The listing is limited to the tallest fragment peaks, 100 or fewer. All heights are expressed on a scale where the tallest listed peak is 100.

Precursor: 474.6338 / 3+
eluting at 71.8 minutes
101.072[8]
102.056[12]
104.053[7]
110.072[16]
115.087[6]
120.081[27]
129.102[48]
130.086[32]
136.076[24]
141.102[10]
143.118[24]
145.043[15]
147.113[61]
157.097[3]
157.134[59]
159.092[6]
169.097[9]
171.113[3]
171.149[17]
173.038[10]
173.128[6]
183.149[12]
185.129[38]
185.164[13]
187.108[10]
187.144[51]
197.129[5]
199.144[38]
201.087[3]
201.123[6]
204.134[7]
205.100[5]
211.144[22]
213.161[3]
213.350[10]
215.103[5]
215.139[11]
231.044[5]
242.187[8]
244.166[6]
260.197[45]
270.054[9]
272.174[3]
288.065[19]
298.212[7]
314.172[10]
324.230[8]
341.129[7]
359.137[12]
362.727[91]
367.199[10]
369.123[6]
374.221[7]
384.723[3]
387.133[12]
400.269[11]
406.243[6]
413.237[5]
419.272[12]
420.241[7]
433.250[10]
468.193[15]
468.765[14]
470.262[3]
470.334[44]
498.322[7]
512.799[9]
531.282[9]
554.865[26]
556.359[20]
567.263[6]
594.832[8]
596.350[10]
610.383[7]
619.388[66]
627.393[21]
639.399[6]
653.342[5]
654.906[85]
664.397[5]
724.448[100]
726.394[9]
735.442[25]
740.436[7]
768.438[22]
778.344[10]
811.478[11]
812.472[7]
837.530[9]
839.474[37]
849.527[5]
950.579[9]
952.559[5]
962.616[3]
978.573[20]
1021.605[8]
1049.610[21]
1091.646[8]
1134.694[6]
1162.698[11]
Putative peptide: LAEIRQQIPILK - almost certain
PTMs: none
Precursor mass error: +2.1 ppm
Share of listed intensity explained: 43%
Taxon: Mus musculus
Measured neutral mass: 1420.880 Da
Stretches of unproven order: R5-Q7
Peak labels: 101.072 -> immonium Q, 102.056 -> immonium E, 129.102 -> y1-H2O, 130.086 -> y1-NH3, 147.113 -> y1, 157.134 -> a2, 185.129 -> b2, 187.144 -> y3²⁺, 242.187 -> y2-H2O, 260.197 -> y2, 314.172 -> b3, 324.230 -> internal IPI, 420.241 -> b7²⁺, 470.334 -> y4, 498.322 -> y8²⁺, 554.865 -> y9²⁺, 610.383 -> y10-H2O²⁺, 619.388 -> y10²⁺, 654.906 -> y11²⁺, 811.478 -> a7, 839.474 -> b7, 952.559 -> b8, 1049.610 -> b9, 1134.694 -> a10, 1162.698 -> b10

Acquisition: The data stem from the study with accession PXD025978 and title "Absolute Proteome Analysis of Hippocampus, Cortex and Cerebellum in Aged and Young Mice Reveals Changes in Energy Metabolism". The biological material was derived from Mus musculus. Recorded for this sample: strain: C57BL/10J; extract: SDS lysate, MED FASP LysC and trypsin digest. The digesting enzyme was trypsin. These are HCD spectra acquired on Q Exactive HF.